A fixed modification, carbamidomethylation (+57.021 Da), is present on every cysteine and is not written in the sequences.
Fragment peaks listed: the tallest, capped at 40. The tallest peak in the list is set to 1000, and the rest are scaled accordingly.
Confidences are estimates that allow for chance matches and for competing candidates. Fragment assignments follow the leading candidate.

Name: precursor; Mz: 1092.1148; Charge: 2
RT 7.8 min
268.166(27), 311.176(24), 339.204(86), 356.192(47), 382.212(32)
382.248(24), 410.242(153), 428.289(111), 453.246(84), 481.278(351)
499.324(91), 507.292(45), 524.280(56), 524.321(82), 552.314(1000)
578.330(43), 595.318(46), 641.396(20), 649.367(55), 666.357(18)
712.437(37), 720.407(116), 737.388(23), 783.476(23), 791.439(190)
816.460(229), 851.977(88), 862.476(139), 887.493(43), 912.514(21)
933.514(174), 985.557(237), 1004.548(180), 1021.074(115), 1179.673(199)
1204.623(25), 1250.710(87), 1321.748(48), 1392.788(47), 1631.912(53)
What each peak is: [(428.289, "y4"), (499.324, "y5 +A"), (641.396, "y7 +AA"), (712.437, "y8 +A"), (783.476, "y9 +A"), (912.514, "y10 +E"), (1179.673, "y13 +PVA"), (1250.710, "y14 +A"), (1321.748, "y15 +A"), (1392.788, "y16 +A"), (985.557, "y23^2"), (1021.074, "y24^2 +A"), (311.176, "b4"), (382.212, "b5 +A"), (453.246, "b6 +A"), (524.280, "b7 +A"), (720.407, "b9 +PV"), (791.439, "b10 +A"), (862.476, "b11 +A"), (933.514, "b12 +A"), (1004.548, "b13 +A"), (268.166, "internal APV"), (339.204, "internal AAPV"), (410.242, "internal PVAAA"), (481.278, "internal PVAAAA"), (507.292, "internal PAAAPV")]
Proposed sequence: AAAPAAAPVAAAAPVAEAAAAAPALK
Confidence in the match: 99%
Lower-ranked matches: none found
Theoretical neutral mass: 2182.2110 Da
Precursor mass error: +1.9 ppm
Bond coverage: 17 of 25
Taxon: Pseudomonas putida
Observed mass: 2182.215 Da
Cleavage: one end was not made by the enzyme
Residues whose order the peaks leave open: P8-V9, P14-A16, P23-K26

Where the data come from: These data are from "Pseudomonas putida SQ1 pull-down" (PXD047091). Sample: Pseudomonas putida. Digested with trypsin. What were the spectra measured on? Bruker Daltonics timsTOF series.